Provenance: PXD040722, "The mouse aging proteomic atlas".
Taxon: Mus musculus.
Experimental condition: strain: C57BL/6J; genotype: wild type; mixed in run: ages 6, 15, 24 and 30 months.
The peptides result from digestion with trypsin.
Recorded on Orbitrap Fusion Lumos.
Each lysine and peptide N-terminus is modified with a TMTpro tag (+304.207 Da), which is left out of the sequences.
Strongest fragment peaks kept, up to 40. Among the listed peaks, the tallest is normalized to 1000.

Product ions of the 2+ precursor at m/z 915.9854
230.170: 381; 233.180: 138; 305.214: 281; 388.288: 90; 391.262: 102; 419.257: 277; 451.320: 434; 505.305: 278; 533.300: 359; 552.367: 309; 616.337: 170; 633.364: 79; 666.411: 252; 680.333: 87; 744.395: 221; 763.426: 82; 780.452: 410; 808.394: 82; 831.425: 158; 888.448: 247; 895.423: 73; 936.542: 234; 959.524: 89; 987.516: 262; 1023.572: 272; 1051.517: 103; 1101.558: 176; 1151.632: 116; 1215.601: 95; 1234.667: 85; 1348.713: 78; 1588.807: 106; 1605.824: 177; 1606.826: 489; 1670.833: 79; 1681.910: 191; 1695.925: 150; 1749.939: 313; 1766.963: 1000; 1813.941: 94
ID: NNM[Oxidation]QSGVNNTK (prob. 99%)
Precursor error: +0.6 ppm
Bond coverage: 9 of 10
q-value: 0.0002
Protein: NADH dehydrogenase [ubiquinone] iron-sulfur protein 4, mitochondrial (Ndufs4, Q9CXZ1)
Observed mass: 1829.956 Da
Order not shown by the fragments: G6-V7
Peaks accounted for: 451.320 [y1] | 552.367 [y2] | 666.411 [y3] | 780.452 [y4] | 936.542 [y6] | 1023.572 [y7] | 1151.632 [y8] | 419.257 [b1] | 533.300 [b2] | 680.333 [b3] | 808.394 [b4] | 895.423 [b5] | 1051.517 [b7] | 763.426 [y4-NH3] | 1234.667 [y9-CH4SO] | 1348.713 [y10-CH4SO] | 616.337 [b3-CH4SO] | 744.395 [b4-CH4SO] | 831.425 [b5-CH4SO] | 888.448 [b6-CH4SO] | 987.516 [b7-CH4SO] | 1101.558 [b8-CH4SO] | 1215.601 [b9-CH4SO] | 391.262 [a1] | 505.305 [a2] | 305.214 [tag ion]